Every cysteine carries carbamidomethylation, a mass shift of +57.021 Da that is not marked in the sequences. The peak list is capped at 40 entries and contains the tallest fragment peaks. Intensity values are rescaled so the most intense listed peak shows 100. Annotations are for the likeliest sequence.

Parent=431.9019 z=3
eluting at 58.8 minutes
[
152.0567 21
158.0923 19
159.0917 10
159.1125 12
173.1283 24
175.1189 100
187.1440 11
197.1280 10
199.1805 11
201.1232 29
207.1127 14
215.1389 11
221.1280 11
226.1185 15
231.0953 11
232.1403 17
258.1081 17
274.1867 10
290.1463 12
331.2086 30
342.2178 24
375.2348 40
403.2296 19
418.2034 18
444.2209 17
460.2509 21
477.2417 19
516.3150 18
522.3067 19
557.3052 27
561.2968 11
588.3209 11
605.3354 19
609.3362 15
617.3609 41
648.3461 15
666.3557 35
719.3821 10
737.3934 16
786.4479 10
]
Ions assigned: 175.1189 y1 +R, 274.1867 y2 +V, 375.2348 y3 +T, 522.3067 y4 +F, 609.3362 y5 +S, 666.3557 y6 +G, 737.3934 y7 +A, 444.2209 b5, 557.3052 b6 +I, 158.0923 y1-NH3, 648.3461 y6-H2O, 719.3821 y7-H2O, 226.1185 b2-NH3, 173.1283 internal-TV-CO, 201.1232 internal-TV
Leading candidate: KNGSGIAGSFTVR
Estimated probability: 99%
Close rivals: none close
Calculated monoisotopic mass: 1292.6837 Da
Precursor error: +0.1 ppm
Intensity explained: 49%
Bond coverage: 8 of 12
Organism: Ruegeria pomeroyi
Residues whose order the peaks leave open: K1-G5

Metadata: The study's record names Alteromonas macleodii and Ruegeria pomeroyi DSS-3. Digested with trypsin. The mass spectrometer was Orbitrap Fusion.